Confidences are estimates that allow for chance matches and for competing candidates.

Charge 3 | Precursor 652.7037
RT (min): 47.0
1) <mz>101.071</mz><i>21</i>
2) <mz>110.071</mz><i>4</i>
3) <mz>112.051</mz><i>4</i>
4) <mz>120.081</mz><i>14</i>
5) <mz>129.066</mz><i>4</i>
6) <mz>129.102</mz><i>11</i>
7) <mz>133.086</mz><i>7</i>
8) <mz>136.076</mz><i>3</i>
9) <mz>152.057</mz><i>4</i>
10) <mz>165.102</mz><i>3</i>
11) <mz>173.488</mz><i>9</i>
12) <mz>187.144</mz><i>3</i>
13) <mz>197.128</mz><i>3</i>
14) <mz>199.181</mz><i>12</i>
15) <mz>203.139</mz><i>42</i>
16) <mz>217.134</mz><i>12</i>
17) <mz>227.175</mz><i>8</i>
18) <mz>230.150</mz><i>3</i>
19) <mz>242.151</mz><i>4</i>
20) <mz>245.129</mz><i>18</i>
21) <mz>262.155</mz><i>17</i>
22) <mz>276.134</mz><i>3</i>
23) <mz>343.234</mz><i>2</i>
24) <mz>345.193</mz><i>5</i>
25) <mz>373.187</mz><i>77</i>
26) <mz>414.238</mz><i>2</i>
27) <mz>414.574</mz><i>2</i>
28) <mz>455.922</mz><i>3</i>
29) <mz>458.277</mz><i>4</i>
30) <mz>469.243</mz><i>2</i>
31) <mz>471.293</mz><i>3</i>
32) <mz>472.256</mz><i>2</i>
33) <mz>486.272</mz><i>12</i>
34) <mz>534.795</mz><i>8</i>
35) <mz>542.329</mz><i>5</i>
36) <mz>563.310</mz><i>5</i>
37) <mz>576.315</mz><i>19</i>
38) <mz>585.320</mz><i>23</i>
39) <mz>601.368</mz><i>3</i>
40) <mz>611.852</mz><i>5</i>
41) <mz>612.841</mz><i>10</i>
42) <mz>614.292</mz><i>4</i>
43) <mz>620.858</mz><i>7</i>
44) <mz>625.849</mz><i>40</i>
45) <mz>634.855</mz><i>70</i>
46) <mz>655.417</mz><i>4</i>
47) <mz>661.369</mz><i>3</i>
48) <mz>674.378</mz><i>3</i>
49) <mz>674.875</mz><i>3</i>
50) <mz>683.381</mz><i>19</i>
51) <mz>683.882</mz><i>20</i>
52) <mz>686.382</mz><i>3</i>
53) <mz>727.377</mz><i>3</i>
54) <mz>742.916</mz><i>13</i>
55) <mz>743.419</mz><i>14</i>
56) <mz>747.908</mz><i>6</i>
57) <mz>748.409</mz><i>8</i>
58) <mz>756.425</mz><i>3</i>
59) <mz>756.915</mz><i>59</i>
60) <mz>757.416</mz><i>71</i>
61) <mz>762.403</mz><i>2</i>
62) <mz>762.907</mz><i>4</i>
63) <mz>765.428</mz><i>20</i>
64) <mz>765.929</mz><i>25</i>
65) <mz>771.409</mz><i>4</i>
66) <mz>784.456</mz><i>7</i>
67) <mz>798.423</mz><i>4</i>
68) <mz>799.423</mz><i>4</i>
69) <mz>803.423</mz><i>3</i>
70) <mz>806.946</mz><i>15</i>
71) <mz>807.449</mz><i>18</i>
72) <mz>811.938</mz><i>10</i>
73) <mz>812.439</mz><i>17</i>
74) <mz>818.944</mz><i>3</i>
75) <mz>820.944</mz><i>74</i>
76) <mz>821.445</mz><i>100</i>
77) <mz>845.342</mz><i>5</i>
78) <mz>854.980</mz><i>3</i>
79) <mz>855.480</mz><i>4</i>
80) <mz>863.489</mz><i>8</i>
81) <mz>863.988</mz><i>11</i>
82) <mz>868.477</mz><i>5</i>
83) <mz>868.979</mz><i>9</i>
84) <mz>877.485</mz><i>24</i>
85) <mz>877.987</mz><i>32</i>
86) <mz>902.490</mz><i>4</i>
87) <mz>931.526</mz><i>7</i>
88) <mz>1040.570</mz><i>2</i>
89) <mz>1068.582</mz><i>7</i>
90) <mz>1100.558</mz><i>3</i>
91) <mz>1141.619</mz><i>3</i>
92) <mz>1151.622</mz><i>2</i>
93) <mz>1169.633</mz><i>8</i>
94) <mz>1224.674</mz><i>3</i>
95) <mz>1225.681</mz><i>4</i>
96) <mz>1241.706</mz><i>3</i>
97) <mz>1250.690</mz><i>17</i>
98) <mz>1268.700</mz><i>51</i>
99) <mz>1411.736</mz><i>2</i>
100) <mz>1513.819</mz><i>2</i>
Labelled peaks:
- y2+, 203.139
- y15++, 863.988
- b2+, 230.150
- b3+, 343.234
- b4+, 471.293
- b5+, 542.329
- b6+, 655.417
- b7+, 784.456
- b8+, 931.526
- b9+, 1068.582
- b9++, 534.795
- b10+, 1169.633
- b10++, 585.320
- b11+, 1268.700
- b11++, 634.855
- b12++, 683.381
- b13++, 756.915
- b14++, 820.944
- b15++, 877.485
- y15-H2O++, 854.980
- b10-H2O+, 1151.622
- b10-H2O++, 576.315
- b11-H2O+, 1250.690
- b11-H2O++, 625.849
- b12-H2O++, 674.378
- b13-H2O++, 747.908
- b14-H2O++, 811.938
- b14-NH3++, 812.439
- b15-H2O++, 868.477
- b15-NH3++, 868.979
- internal VP, 197.128
- internal LL-CO, 199.181
- internal PF-CO, 217.134
- internal LL, 227.175
- internal LQ, 242.151
- internal PF, 245.129
- internal FQ, 276.134
- internal PFQ, 373.187
- internal TLQA, 414.238
- internal VPFQ, 472.256
- internal PFQL, 486.272
- imm. Q, 101.071
- imm. H, 110.071
- imm. F, 120.081
- b12-H2O++ 13C, 674.875
- b12++ 13C, 683.882
- b13-H2O++ 13C, 748.409
- b13++ 13C, 757.416
- b14++ 13C, 821.445
- y15-H2O++ 13C, 855.480
- b15++ 13C, 877.987
Matches:
#1 KTLQALEFHTVPFQLLA [99%]
Modified residues: none; Explained intensity: 77%; Backbone bonds with an ion: 14 of 16; Source protein: Galectin-3-binding protein (LGALS3BP, Q08380); Protein positions: 376-392; Precursor neutral mass: 1955.089 Da

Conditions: organism=Homo sapiens. Experimental condition: strain: SH-SY5Y; material: conditioned culture medium (secretome); genotype: wild type; medium: serum-free RPMI. The digesting enzyme was trypsin. Data were collected with HCD fragmentation on Orbitrap Fusion.